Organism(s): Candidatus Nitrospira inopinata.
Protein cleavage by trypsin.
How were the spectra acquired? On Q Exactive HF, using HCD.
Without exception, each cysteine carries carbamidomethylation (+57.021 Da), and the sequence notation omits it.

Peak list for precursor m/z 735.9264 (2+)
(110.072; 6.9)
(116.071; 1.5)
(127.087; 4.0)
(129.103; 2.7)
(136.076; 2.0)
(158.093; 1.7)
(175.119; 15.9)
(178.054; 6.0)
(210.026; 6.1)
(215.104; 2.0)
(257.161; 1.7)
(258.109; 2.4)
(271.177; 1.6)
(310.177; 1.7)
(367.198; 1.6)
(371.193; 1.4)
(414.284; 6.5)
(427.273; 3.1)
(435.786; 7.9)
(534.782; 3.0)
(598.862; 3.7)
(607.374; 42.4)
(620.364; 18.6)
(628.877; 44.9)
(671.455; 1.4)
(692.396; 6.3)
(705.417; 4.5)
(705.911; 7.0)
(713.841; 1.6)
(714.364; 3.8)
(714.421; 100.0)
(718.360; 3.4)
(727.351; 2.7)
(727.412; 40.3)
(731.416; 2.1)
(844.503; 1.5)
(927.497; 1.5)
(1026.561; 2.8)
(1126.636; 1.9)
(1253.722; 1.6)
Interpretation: VDLGTDRGIVK[+43.0058]VR 40%; else anything else 60%
Observed mass: 1469.838 Da
Peak labels: 628.877: y11^2 | 727.412: prec-17^2 | 620.364: y11-17^2 | 175.119: y1 | 435.786: y7^2 | 427.273: y7-17^2 | 1026.561: b10 | 215.104: b2 | 1126.636: y10-17 | 257.161: y2-17 | 158.093: y1-17 | 310.177: b3-18 | 367.198: b4-18 | 927.497: b9